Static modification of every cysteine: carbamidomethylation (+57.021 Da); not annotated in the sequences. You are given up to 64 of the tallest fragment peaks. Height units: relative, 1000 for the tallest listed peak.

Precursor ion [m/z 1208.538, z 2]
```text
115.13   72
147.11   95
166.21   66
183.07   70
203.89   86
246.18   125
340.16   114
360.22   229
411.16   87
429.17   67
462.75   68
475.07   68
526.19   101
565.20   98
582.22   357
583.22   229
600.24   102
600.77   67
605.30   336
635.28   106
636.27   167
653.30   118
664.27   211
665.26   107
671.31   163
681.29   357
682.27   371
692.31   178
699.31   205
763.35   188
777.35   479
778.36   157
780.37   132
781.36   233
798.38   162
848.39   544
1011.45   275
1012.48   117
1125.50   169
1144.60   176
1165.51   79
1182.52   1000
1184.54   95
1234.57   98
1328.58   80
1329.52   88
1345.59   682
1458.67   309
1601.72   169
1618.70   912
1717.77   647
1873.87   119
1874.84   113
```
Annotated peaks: 147.11 [y1+]; 183.07 [b2-H2O+]; 246.18 [y2+]; 360.22 [y3+]; 411.16 [b5-H2O+]; 429.17 [b5+]; 526.19 [b6-NH3+]; 582.22 [b7-H2O+]; 583.22 [b7-NH3+]; 600.24 [b7+]; 605.30 [y5+]; 671.31 [a8+]; 681.29 [b8-H2O+]; 682.27 [b8-NH3+]; 699.31 [b8+]; 777.35 [y7+]; 780.37 [b9-H2O+]; 781.36 [b9-NH3+]; 798.38 [b9+]; 848.39 [y8+]; 1011.45 [y9+]; 1125.50 [y10+]; 1165.51 [y11-NH3+]; 1182.52 [y11+]; 1234.57 [b12+]; 1328.58 [y12-NH3+]; 1345.59 [y12+]; 1458.67 [y13+]; 1618.70 [y14+]; 1717.77 [y15+]; 1873.87 [y17+]
Peptide: EANGGNGVVCLYGNYAGDNMNVK
Posterior probability: 0.99
Chemical formula: C100H154N30O36S2
Explained intensity: 77%
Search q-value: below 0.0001
Residues whose order the peaks leave open: E1-G5, G17-D18, N19-M20

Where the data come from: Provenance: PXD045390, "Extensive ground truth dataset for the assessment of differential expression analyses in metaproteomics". Digestion: trypsin. Instrument = Orbitrap Exploris 480; fragmentation = HCD.